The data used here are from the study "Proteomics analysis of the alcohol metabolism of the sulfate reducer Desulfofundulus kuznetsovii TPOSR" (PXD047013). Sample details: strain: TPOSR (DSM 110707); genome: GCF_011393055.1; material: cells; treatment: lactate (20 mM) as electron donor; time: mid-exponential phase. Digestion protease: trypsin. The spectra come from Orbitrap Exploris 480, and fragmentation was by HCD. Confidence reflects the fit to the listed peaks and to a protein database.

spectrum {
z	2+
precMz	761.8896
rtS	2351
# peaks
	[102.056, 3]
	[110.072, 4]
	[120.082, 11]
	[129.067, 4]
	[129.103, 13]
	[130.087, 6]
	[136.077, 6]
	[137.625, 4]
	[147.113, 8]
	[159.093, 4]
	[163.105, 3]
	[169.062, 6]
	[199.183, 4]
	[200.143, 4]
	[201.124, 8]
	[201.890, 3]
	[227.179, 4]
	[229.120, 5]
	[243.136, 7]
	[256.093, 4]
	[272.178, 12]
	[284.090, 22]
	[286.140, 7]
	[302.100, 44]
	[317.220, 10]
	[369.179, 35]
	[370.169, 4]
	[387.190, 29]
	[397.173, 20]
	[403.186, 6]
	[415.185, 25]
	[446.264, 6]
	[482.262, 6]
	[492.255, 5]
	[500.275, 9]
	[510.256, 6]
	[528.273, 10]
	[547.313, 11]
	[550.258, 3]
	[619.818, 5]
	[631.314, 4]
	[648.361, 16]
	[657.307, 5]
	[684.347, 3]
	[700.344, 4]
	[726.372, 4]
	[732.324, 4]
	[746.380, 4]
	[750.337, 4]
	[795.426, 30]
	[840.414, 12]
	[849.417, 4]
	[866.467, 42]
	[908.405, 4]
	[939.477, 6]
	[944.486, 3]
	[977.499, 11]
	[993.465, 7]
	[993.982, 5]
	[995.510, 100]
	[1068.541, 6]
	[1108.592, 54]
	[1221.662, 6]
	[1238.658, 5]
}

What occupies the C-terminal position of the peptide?
K (lysine).

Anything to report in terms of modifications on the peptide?
No, none to report.

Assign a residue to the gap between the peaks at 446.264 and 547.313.
A gap of 101.049 fits threonine (T), residue mass 101.048.

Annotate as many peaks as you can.
147.11 y1, 317.22 y3, 446.26 y4, 547.31 y5, 648.36 y6, 795.43 y7, 866.47 y8, 995.51 y9, 1108.59 y10, 302.10 b3, 415.19 b4, 528.27 b5, 657.31 b6, 129.10 y1-H2O, 130.09 y1-NH3, 977.50 y9-H2O, 169.06 b2-H2O, 284.09 b3-H2O, 397.17 b4-H2O, 510.26 b5-H2O, 102.06 a1, 387.19 a4, 500.28 a5, 199.18 internal II-CO, 201.12 internal DI-CO, 227.18 internal II, 229.12 internal DI, 243.14 internal IE, 286.14 internal GDI, 403.19 internal TTEA, 120.08 immonium F

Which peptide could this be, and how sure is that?
EGDIIEAFTTEAVK (confidence 99%)

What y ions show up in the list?
y1, y3, y4, y5, y6, y7, y8, y9 and y10.

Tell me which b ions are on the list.
b3, b4, b5 and b6.

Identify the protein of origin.
Translation initiation factor IF-2 (infB, A0A1M6B4N7, Desulfofundulus thermosubterraneus), residues 834 to 847.